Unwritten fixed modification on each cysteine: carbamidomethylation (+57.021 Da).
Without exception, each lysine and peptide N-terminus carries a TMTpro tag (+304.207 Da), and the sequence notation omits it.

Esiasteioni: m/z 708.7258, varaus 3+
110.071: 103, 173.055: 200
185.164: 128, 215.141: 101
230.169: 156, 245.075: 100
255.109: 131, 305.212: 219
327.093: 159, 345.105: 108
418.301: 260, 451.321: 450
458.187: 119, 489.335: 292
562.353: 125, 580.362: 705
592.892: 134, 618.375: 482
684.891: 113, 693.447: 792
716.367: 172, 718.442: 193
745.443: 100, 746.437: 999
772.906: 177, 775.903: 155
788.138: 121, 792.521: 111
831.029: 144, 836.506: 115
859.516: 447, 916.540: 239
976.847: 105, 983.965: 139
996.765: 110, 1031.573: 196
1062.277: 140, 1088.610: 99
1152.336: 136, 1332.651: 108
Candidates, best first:
* IAEQLGDGDEVIEK, almost certain, 99%
Mods: only the fixed ones
Monoisotopic mass: 2123.1607 Da
Mass error: -2.4 ppm
Share of listed intensity explained: 69%
Backbone bonds with an ion: 12 of 13
Neutral mass: 2123.156 Da
Fragment ions: b4 746.437, y3 693.447, y2 580.362, b3 618.375, y1 451.321, b5 859.516, b2 489.335, b1 418.301, b6 916.540, tag ion 305.212, int(GD) 173.055, b7 1031.573, a4 718.442, y2-H2O 562.353, y4 792.521, int(GDGD) 345.105, b10 1332.651, int(DE) 245.075, b8 1088.610

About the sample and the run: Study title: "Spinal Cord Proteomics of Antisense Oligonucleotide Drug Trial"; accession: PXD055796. The sample was taken from Homo sapiens. Experimental condition: run type: fraction series; material: spinal cord tissue; extract: high-pH reversed-phase peptide fraction; fraction: 49. Protease used: trypsin. Measured on Orbitrap Astral (HCD).